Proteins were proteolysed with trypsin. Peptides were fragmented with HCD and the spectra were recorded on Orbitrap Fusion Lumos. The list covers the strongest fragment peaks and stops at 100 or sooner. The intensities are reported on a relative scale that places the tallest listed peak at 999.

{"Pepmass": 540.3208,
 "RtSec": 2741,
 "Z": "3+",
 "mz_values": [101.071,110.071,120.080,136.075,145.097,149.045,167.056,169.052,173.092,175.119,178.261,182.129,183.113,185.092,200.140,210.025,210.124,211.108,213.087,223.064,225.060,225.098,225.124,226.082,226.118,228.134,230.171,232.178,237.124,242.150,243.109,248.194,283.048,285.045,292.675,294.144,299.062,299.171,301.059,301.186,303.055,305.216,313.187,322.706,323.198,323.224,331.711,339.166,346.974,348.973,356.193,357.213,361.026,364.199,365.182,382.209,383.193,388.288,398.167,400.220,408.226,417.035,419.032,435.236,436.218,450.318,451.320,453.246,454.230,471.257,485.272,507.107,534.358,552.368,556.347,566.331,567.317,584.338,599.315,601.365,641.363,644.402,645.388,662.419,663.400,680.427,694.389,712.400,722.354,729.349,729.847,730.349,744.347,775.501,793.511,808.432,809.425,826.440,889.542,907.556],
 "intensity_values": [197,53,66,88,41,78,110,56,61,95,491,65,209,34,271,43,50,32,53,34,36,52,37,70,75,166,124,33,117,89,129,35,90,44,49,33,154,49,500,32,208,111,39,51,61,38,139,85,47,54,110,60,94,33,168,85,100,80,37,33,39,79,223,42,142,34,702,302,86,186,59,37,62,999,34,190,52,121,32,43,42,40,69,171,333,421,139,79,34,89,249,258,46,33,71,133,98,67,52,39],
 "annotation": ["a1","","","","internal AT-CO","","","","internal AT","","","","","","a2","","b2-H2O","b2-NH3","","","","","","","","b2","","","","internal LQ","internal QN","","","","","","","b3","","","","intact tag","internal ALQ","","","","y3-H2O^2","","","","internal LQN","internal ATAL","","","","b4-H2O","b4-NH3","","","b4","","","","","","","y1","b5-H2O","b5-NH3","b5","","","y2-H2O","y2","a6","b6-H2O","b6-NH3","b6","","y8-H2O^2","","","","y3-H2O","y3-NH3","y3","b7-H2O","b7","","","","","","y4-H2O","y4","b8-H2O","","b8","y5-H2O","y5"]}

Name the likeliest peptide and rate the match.
QVATALQNLQTK[TMTpro] (very high, 99%)